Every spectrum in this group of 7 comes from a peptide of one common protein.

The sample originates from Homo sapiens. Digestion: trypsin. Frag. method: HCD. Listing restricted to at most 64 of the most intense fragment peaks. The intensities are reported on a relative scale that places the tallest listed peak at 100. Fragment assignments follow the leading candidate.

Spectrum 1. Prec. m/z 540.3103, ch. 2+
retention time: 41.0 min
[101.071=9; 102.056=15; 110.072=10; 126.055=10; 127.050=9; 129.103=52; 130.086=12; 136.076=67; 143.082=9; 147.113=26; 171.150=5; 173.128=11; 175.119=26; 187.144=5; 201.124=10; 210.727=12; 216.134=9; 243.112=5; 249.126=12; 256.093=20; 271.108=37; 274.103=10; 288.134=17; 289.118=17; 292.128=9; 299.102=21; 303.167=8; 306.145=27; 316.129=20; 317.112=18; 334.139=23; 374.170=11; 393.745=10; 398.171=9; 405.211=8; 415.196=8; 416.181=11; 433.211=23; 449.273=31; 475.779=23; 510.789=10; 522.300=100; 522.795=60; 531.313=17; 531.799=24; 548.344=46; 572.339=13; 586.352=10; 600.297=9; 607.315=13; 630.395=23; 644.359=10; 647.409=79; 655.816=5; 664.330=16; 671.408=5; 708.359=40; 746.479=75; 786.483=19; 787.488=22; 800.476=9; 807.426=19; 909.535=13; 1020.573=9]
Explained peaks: 147.11 -> y1 +K; 449.27 -> y4 +SSK; 548.34 -> y5 +V; 647.41 -> y6 +V; 746.48 -> y7 +V; 909.54 -> y8 +Y; 334.14 -> b2 +[+42.0106]-QY; 433.21 -> b3 +V; 129.10 -> y1-H2O; 130.09 -> y1-NH3; 216.13 -> y4-H2O 2+; 630.40 -> y6-NH3; 316.13 -> b2-H2O; 317.11 -> b2-NH3; 415.20 -> b3-H2O; 416.18 -> b3-NH3; 143.08 -> a1; 306.15 -> a2; 405.21 -> a3; 531.31 -> parent-H2O 2+; 531.80 -> parent-NH3 2+; 303.17 -> SSK internal; 101.07 -> immonium Q; 136.08 -> immonium Y
ID: [+42.0106]-QYVVVSSKK
Reliability: 0.99

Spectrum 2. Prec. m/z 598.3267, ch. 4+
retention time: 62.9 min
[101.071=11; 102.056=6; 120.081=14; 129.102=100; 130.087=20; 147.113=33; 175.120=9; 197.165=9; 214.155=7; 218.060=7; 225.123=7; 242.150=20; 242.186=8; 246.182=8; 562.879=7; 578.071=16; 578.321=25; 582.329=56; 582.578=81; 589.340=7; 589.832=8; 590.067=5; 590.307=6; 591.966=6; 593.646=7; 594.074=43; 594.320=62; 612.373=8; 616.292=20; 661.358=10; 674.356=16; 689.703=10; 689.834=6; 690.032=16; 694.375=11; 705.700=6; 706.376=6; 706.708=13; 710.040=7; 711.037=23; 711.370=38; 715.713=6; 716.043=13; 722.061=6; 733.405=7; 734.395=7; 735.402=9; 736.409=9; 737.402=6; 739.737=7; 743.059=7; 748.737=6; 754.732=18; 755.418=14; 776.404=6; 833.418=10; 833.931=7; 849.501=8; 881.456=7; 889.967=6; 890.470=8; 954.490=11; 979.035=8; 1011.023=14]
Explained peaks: 147.11 -> y1 +K; 246.18 -> y2 +V; 734.40 -> y6; 881.46 -> y7 +F; 776.40 -> y12 2+; 833.42 -> y13 2+ +N; 889.97 -> y14 2+ +L; 593.65 -> y14 3+; 954.49 -> y15 2+ +E; 1011.02 -> y16 2+ +L; 674.36 -> y16 3+; 754.73 -> y18 3+ +LQ; 242.19 -> b2 +KL; 612.37 -> b5 +QLE; 755.42 -> b12 2+; 715.71 -> b17 3+; 748.74 -> b18 3+ +V; 129.10 -> y1-H2O; 130.09 -> y1-NH3; 979.04 -> y16-CH4SO 2+; 582.33 -> parent-CH4SO 4+; 594.07 -> parent-NH3 4+; 101.07 -> immonium Q; 102.06 -> immonium E; 120.08 -> immonium F; 582.58 -> parent-CH4SO 4+ isotope; 594.32 -> parent-NH3 4+ isotope; 716.04 -> b17 3+ isotope; 890.47 -> y14 2+ isotope
ID: KLQLELNQEREKFNQM[+15.9949]VVK
Reliability: 0.99

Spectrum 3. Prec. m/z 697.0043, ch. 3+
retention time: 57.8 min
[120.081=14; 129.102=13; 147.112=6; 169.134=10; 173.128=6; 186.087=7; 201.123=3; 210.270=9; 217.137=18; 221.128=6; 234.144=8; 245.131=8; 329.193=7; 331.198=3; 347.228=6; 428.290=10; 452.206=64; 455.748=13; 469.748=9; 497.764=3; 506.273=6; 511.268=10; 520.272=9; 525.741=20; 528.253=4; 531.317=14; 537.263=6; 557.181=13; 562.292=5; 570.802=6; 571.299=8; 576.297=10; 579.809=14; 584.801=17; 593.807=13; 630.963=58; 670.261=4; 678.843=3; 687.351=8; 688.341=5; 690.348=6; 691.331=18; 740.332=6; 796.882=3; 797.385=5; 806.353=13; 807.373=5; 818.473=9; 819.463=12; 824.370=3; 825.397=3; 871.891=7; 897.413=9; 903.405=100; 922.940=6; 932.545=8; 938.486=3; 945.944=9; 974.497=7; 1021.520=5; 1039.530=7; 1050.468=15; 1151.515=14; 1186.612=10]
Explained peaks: 147.11 -> y1 +K; 234.14 -> y2 +S; 347.23 -> y3 +I; 576.30 -> y5 +ND; 691.33 -> y6 +D; 806.35 -> y7 +D; 903.41 -> y8 +P; 452.21 -> y8 2+; 1050.47 -> y9 +F; 525.74 -> y9 2+; 1151.52 -> y10 +T; 797.39 -> y14 2+; 922.94 -> y16 2+ +NH; 245.13 -> b2 +IM; 825.40 -> b7; 938.49 -> b8 +L; 469.75 -> b8 2+; 1039.53 -> b9 +T; 520.27 -> b9 2+; 1186.61 -> b10 +F; 593.81 -> b10 2+; 871.89 -> b15 2+; 129.10 -> y1-H2O; 1021.52 -> b9-H2O; 511.27 -> b9-H2O 2+; 584.80 -> b10-H2O 2+; 217.14 -> a2; 173.13 -> SL-CO internal; 201.12 -> SL internal; 557.18 -> PDDND internal; 120.08 -> immonium F
ID: IMNHKNSLTFPDDNDISK
Reliability: 0.99

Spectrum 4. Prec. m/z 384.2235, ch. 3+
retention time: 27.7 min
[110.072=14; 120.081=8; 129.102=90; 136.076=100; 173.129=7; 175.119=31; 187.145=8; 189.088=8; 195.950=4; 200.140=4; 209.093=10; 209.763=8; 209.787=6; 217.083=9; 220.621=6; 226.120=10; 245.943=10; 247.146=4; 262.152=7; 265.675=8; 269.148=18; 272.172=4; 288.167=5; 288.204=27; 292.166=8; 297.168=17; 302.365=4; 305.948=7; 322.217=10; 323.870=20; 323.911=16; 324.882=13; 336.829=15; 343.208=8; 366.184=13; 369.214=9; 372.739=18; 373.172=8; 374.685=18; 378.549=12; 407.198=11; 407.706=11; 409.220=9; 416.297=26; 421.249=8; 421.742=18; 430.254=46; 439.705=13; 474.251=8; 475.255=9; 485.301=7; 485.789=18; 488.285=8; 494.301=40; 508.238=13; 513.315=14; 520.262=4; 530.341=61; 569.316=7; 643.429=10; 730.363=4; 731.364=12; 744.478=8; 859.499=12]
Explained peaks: 175.12 -> y1 +R; 288.20 -> y2 +I; 416.30 -> y3 +K; 530.34 -> y4 +N; 265.68 -> y4 2+; 643.43 -> y5 +I; 322.22 -> y5 2+; 744.48 -> y6 +T; 372.74 -> y6 2+; 859.50 -> y7 +D; 430.25 -> y7 2+; 494.30 -> y8 2+ +K; 292.17 -> b2 +YK; 407.20 -> b3 +D; 508.24 -> b4 +T; 200.14 -> y3-NH3 2+; 513.32 -> y4-NH3; 421.25 -> y7-H2O 2+; 421.74 -> y7-NH3 2+; 485.30 -> y8-H2O 2+; 485.79 -> y8-NH3 2+; 378.55 -> parent-NH3 3+; 189.09 -> DT-CO internal; 217.08 -> DT internal; 136.08 -> immonium Y
ID: YKDTINKIR
Reliability: 0.99

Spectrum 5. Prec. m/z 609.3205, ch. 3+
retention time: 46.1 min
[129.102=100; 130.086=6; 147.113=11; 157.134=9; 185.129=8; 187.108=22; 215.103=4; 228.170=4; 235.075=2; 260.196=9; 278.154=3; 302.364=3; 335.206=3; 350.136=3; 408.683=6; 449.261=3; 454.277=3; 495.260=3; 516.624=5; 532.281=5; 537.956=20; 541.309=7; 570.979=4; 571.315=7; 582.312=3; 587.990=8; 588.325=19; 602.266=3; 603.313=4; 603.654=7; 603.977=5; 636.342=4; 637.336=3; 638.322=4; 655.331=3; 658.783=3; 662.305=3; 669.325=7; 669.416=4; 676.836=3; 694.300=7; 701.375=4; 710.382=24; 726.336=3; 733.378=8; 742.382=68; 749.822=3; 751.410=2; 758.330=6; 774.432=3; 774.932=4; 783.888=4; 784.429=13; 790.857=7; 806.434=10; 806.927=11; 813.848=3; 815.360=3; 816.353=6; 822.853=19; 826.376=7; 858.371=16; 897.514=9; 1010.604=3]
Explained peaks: 147.11 -> y1 +K; 260.20 -> y2 +L; 454.28 -> y4 +GH; 541.31 -> y5 +S; 335.21 -> y6 2+ +K; 784.43 -> y7 +D; 897.51 -> y8 +L; 449.26 -> y8 2+; 1010.60 -> y9 +L; 636.34 -> y11 2+ +NM[+15.9949]; 742.38 -> y13 2+ +PD; 495.26 -> y13 3+; 806.43 -> y14 2+ +K; 537.96 -> y14 3+; 570.98 -> y15 3+ +V; 215.10 -> b2 +DV; 669.33 -> b6; 816.35 -> b7 +M[+15.9949]; 408.68 -> b7 2+; 783.89 -> b14 2+; 129.10 -> y1-H2O; 130.09 -> y1-NH3; 710.38 -> y13-CH4SO 2+; 733.38 -> y13-H2O 2+; 774.43 -> y14-CH4SO 2+; 187.11 -> a2; 587.99 -> parent-CH4SO 3+; 603.31 -> parent-H2O 3+; 603.65 -> parent-NH3 3+; 571.32 -> y15 3+ isotope; 774.93 -> y14-CH4SO 2+ isotope
ID: DVKPDNM[+15.9949]LLDKSGHLK
Reliability: 0.99

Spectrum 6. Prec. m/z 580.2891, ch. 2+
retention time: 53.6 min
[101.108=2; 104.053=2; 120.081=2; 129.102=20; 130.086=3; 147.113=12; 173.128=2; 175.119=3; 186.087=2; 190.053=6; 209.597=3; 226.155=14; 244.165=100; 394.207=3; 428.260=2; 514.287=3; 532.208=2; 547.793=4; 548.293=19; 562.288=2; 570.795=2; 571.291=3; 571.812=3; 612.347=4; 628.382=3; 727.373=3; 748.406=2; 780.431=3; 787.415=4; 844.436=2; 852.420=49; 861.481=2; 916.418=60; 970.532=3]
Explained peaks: 147.11 -> y1 +K; 244.17 -> y2 +P; 628.38 -> y5 +LRD; 428.26 -> y7 2+ +NL; 970.53 -> y8 +D; 190.05 -> b1 +[+42.0106]-M[+15.9949]; 532.21 -> b4 +DNL; 916.42 -> b7 +LRD; 129.10 -> y1-H2O; 130.09 -> y1-NH3; 226.16 -> y2-H2O; 852.42 -> b7-CH4SO; 548.29 -> parent-CH4SO 2+; 571.29 -> parent-H2O 2+; 101.11 -> immonium K; 104.05 -> immonium M
ID: [+42.0106]-M[+15.9949]DNLLRDPK
Reliability: 0.90

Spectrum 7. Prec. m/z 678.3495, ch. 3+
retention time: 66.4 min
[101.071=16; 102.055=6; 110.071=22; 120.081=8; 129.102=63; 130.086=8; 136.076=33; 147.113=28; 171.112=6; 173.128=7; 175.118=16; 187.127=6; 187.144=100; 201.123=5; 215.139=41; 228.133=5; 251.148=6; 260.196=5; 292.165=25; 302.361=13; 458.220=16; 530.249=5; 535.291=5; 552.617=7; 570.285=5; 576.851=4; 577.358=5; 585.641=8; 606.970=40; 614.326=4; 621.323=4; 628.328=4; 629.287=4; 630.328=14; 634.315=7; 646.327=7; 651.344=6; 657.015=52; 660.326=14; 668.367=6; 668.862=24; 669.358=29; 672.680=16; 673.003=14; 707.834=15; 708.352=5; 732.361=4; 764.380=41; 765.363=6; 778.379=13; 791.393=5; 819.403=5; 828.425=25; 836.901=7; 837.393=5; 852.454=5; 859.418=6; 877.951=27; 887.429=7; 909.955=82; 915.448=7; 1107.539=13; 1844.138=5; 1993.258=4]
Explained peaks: 147.11 -> y1 +K; 260.20 -> y2 +L; 535.29 -> y4 +M[+15.9949]Q; 778.38 -> y6 +NE; 915.45 -> y7 +H; 458.22 -> y7 2+; 707.83 -> y11 2+; 764.38 -> y12 2+ +L; 828.43 -> y13 2+ +K; 552.62 -> y13 3+; 909.96 -> y14 2+ +Y; 606.97 -> y14 3+; 215.14 -> b2 +TI; 628.33 -> b10 2+; 887.43 -> b14 2+; 129.10 -> y1-H2O; 130.09 -> y1-NH3; 646.33 -> y5-H2O; 570.29 -> y9-NH3 2+; 634.32 -> y10-H2O 2+; 877.95 -> y14-CH4SO 2+; 187.14 -> a2; 657.02 -> parent-CH4SO 3+; 672.68 -> parent-NH3 3+; 251.15 -> LH internal; 292.17 -> YK internal; 101.07 -> immonium Q; 102.06 -> immonium E; 110.07 -> immonium H; 136.08 -> immonium Y
ID: TIYKLEEQLHNEM[+15.9949]QLK
Reliability: 0.99

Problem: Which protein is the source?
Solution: Rho-associated protein kinase 1 (ROCK1, Q13464).

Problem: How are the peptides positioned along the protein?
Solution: MDNLLRDPK (14-22), YKDTINKIR (59-67), DVKPDNMLLDKSGHLK (198-213), IMNHKNSLTFPDDNDISK (290-307), TIYKLEEQLHNEMQLK (431-446), KLQLELNQEREKFNQMVVK (1036-1054), QYVVVSSKK (1141-1149).

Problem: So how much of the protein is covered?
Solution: Covered: 96 of 1354 residues = 7%.